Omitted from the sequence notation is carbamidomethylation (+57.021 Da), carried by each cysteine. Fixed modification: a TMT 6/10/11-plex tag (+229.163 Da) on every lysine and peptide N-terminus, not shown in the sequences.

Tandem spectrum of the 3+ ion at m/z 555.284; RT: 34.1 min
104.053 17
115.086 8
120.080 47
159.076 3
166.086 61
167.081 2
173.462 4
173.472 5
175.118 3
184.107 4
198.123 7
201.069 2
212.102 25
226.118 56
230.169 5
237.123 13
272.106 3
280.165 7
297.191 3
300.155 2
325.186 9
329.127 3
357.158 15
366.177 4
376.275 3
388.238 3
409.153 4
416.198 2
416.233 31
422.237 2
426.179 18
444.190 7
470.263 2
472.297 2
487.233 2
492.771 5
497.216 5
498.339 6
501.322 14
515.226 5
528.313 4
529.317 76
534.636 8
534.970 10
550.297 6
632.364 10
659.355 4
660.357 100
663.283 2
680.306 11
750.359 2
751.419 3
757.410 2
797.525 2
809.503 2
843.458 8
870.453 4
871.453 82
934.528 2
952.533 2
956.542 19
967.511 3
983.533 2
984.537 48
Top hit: GEIMPNIPQMSAF
Conf.: 99%
Bond coverage: 8 of 12
Source protein: Maltose/maltodextrin-binding periplasmic protein (malE, P0AEX9)
Protein's organism: Escherichia coli
Order not fixed by the main ion series: G1-E2, P8-S11
Fragment annotation: 660.36 [b4] | 871.45 [b6] | 529.32 [b3] | 166.09 [y1] | 226.12 [int. PQ] | 984.54 [b7] | 120.08 [imm F] | 416.23 [b2] | 212.10 [int. PN] | 956.54 [a7] | 104.05 [imm M] | 357.16 [int. PQM] | 501.32 [a3] | 237.12 [y2] | 680.31 [y6] | 632.36 [a4] | 325.19 [int. PNI] | 843.46 [a6] | 444.19 [int. PQMS] | 198.12 [int. PQ-CO] | 550.30 [int. PNIPQ] | 230.17 [tag ion] | 515.23 [int. PQMSA] | 184.11 [int. PN-CO] | 388.24 [a2] | 159.08 [int. SA] | 967.51 [b7-NH3] | 757.41 [b5] | 422.24 [int. PNIP] | 663.28 [y6-NH3]

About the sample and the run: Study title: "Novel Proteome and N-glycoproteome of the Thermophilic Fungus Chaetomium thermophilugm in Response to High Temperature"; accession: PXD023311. This one is from Thermochaetoides thermophila. Recorded for this sample: strain: CGMCC 3.17990; material: mycelium; medium: CCM medium; time: 3 days growth; temperature: 30, 50 and 55 °C mixed in one TMT set; fraction: 8. Proteolysis: trypsin. Setup: Q Exactive Plus, HCD.